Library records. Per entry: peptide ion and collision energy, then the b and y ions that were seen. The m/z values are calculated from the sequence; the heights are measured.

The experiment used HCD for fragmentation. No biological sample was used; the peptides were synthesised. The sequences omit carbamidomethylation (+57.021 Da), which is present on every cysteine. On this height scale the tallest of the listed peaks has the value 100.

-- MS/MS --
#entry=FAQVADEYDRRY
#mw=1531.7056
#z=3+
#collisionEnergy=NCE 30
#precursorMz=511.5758
picco 219.1128: 21 = b2 / picco 247.6453: 7 = y3(2+) / picco 338.1823: 2 = y2 / picco 347.1714: 9 = b3 / picco 386.6905: 3 = y5(2+) /
picco 446.2398: 2 = b4 / picco 451.2118: 24 = y6(2+) / picco 494.2834: 12 = y3 / picco 508.7253: 11 = y7(2+) / picco 544.2438: 48 = y8(2+) /
picco 593.7780: 63 = y9(2+) / picco 657.8073: 100 = y10(2+) / picco 693.3259: 74 = y11(2+)

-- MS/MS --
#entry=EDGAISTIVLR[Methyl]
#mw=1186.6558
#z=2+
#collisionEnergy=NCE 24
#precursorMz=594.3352
picco 189.1346: 4 = y1 / picco 245.0768: 5 = b2 / picco 302.0983: 6 = b3 / picco 302.2187: 5 = y2 / picco 373.1354: 21 = b4 /
picco 401.2871: 11 = y3 / picco 408.2711: 2 = y7(2+) / picco 486.2195: 11 = b5 / picco 514.3712: 10 = y4 / picco 573.2515: 2 = b6 /
picco 615.4188: 21 = y5 / picco 702.4509: 100 = y6 / picco 815.5349: 38 = y7 / picco 886.5720: 3 = y8 / picco 943.5935: 10 = y9

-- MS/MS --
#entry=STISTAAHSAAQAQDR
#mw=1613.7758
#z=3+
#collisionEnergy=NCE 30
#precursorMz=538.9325
picco 175.1190: 7 = y1 / picco 189.0870: 23 = b2 / picco 290.1459: 2 = y2 / picco 389.2031: 1 = b4 / picco 418.2045: 3 = y3 /
picco 489.2416: 9 = y4 / picco 490.2508: 7 = b5 / picco 492.2363: 19 = y9(2+) / picco 527.7549: 6 = y10(2+) / picco 563.2734: 10 = y11(2+) /
picco 563.7780: 5 = b12(2+) / picco 613.7972: 24 = y12(2+) / picco 617.3002: 7 = y5 / picco 657.3133: 100 = y13(2+) / picco 688.3373: 12 = y6 /
picco 713.8553: 59 = y14(2+) / picco 759.3744: 14 = y7 / picco 764.3792: 2 = y15(2+) / picco 769.3839: 2 = b8 / picco 846.4064: 27 = y8 /
picco 983.4653: 10 = y9 / picco 1054.5024: 3 = y10

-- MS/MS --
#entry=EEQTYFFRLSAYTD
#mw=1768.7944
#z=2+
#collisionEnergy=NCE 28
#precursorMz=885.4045
picco 134.0448: 12 = y1 / picco 235.0925: 97 = y2 / picco 259.0925: 21 = b2 / picco 387.1510: 26 = b3 / picco 398.1558: 24 = y3 /
picco 488.1987: 15 = b4 / picco 825.4101: 29 = y7 / picco 972.4785: 41 = y8 / picco 1119.5470: 100 = y9 / picco 1282.6102: 47 = y10 /
picco 1301.6161: 29 = b10 / picco 1372.6532: 50 = b11 / picco 1383.6580: 38 = y11 / picco 1535.7166: 24 = b12

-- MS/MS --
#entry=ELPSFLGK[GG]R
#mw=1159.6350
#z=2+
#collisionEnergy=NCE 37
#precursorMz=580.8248
picco 175.1190: 14 = y1 / picco 243.1339: 8 = b2 / picco 367.7190: 1 = y5(2+) / picco 411.2350: 1 = y6(2+) / picco 417.2568: 12 = y2 /
picco 459.7614: 38 = y7(2+) / picco 474.2783: 67 = y3 / picco 574.2871: 1 = b5 / picco 587.3624: 57 = y4 / picco 734.4308: 67 = y5 /
picco 744.3926: 3 = b7 / picco 821.4628: 100 = y6 / picco 918.5156: 81 = y7

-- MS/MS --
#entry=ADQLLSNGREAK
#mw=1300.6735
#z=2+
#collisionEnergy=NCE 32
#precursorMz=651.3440
picco 147.1128: 19 = y1 / picco 187.0713: 10 = b2 / picco 218.1499: 10 = y2 / picco 315.1299: 72 = b3 / picco 428.2140: 25 = b4 /
picco 494.2827: 6 = y9(2+) / picco 541.2980: 11 = b5 / picco 558.3120: 17 = y10(2+) / picco 560.3151: 13 = y5 / picco 615.8255: 12 = y11(2+) /
picco 628.3301: 5 = b6 / picco 674.3580: 17 = y6 / picco 761.3900: 100 = y7 / picco 874.4741: 71 = y8 / picco 987.5582: 29 = y9 /
picco 1084.5382: 10 = b10 / picco 1155.5753: 9 = b11

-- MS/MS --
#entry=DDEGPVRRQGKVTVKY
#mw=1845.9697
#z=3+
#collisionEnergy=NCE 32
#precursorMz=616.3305
picco 182.0812: 41 = y1 / picco 231.0612: 6 = b2 / picco 310.1761: 36 = y2 / picco 360.1038: 3 = b3 / picco 409.2445: 1 = y3 /
picco 463.2279: 3 = b8(2+) / picco 619.8154: 5 = b11(2+) / picco 669.3497: 6 = b12(2+) / picco 719.8735: 30 = b13(2+) / picco 744.4439: 3 = y13(2+) /
picco 769.4077: 100 = b14(2+) / picco 833.4552: 55 = b15(2+)

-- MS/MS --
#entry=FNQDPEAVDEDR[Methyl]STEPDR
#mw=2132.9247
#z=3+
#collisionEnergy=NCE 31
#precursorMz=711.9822
picco 175.1190: 5 = y1 / picco 262.1186: 9 = b2 / picco 387.1987: 4 = y3 / picco 390.1772: 3 = b3 / picco 437.7225: 3 = y7(2+) /
picco 495.2360: 2 = y8(2+) / picco 505.2041: 4 = b4 / picco 559.7573: 6 = y9(2+) / picco 617.2708: 5 = y10(2+) / picco 666.8049: 6 = y11(2+) /
picco 702.3235: 11 = y12(2+) / picco 766.8448: 6 = y13(2+) / picco 815.3712: 100 = y14(2+) / picco 872.8846: 21 = y15(2+) / picco 874.4377: 1 = y7 /
picco 936.9139: 11 = y16(2+) / picco 993.9354: 3 = y17(2+)